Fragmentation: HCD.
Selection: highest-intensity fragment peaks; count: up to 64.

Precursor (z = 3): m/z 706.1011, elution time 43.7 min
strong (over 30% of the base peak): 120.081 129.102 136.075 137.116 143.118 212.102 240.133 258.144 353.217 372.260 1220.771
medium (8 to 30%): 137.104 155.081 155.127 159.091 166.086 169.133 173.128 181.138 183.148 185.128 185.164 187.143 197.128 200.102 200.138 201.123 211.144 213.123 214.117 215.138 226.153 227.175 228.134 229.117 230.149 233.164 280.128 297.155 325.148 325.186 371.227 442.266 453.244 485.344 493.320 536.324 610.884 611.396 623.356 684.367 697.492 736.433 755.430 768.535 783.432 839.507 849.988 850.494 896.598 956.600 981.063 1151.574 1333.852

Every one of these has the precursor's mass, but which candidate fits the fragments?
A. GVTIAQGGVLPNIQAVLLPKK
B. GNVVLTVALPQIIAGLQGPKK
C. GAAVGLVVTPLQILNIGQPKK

A fits best.

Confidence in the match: firm
Explained peaks:
a2 129.102
int. GGV 214.117
a3 230.149
b3-H2O 240.133
b3 258.144
int. LPN 325.186
b4-H2O 353.217
b4 371.227
y3 372.260
b5 442.266
int. PNIQ 453.244
y4 485.344
y11++ 610.884
b8 684.367
y6 697.492
y7 768.535
b9 783.432
y8 896.598
y11 1220.771
y12 1333.852